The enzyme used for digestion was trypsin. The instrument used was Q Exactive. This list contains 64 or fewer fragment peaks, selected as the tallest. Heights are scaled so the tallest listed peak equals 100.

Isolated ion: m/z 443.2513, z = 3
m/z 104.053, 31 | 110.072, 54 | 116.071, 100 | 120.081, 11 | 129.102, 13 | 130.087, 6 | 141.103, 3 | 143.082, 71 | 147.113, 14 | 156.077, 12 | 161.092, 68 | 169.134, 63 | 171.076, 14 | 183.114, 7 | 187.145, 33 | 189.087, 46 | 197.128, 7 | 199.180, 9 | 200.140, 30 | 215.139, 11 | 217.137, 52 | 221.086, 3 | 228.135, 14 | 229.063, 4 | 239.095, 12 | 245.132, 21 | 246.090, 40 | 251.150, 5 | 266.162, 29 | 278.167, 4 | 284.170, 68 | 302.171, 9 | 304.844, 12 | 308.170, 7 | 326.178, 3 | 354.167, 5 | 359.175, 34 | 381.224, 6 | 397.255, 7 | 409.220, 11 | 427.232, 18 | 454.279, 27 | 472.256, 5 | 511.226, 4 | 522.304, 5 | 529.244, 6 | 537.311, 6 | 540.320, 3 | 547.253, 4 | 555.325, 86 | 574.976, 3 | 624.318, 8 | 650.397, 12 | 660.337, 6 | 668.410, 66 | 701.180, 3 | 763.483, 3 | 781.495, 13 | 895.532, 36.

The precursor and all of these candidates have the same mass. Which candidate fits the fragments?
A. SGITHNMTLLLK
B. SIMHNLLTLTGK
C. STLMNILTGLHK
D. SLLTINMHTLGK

C: STLMNILTGLHK. A count of matched b and y ions gives 2 for A, 1 for B, 13 for C and 3 for D.

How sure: very strong
Ion assignments: M immonium = 104.053, H immonium = 110.072, y1-H2O = 129.102, y1-NH3 = 130.087, y1 = 147.113, a2 = 161.092, b2-H2O = 171.076, int. TL-CO = 187.145, b2 = 189.087, int. TL-H2O = 197.128, int. NI-CO = 200.140, int. TL = 215.139, int. LM-CO = 217.137, int. NI = 228.135, int. LM = 245.132, int. MN = 246.090, int. LH = 251.150, y2-H2O = 266.162, y5++ = 278.167, y2 = 284.170, b3 = 302.171, int. GLH = 308.170, int. LMN = 359.175, y3 = 397.255, int. TGLH = 409.220, y4 = 454.279, int. LMNI = 472.256, b5-H2O = 529.244, y5-H2O = 537.311, b5 = 547.253, y5 = 555.325, y6-H2O = 650.397, b6 = 660.337, y6 = 668.410, y7-H2O = 763.483, y7 = 781.495, y8 = 895.532